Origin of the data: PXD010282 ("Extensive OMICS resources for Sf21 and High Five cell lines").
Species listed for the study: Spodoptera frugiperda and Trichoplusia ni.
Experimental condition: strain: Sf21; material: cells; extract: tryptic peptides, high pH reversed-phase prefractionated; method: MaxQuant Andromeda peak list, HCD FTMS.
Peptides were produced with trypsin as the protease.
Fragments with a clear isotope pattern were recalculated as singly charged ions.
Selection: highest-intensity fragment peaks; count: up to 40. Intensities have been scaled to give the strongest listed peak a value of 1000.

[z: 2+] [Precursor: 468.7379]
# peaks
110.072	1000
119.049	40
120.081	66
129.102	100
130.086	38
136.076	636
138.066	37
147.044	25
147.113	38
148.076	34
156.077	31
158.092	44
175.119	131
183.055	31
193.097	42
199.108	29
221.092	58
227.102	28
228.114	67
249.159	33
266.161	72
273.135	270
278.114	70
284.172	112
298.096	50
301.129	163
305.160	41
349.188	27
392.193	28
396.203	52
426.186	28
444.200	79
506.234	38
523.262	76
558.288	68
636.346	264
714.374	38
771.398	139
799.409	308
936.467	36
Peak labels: 175.119 -> y1, 523.262 -> y4, 636.346 -> y5, 799.409 -> y6, 301.129 -> b2, 158.092 -> y1-17, 305.160 -> y2-17, 392.193 -> y3-17, 506.234 -> y4-17, 396.203 -> b3-18, 273.135 -> a2, 936.467 -> precursor, 110.072 -> Imm-H, 120.081 -> Imm-F, 136.076 -> Imm-Y
Candidate: HYINSFR, 0.98
Precursor error: -0.1 ppm | Neutral mass: 935.461 Da | Order not shown by the fragments: N4-F6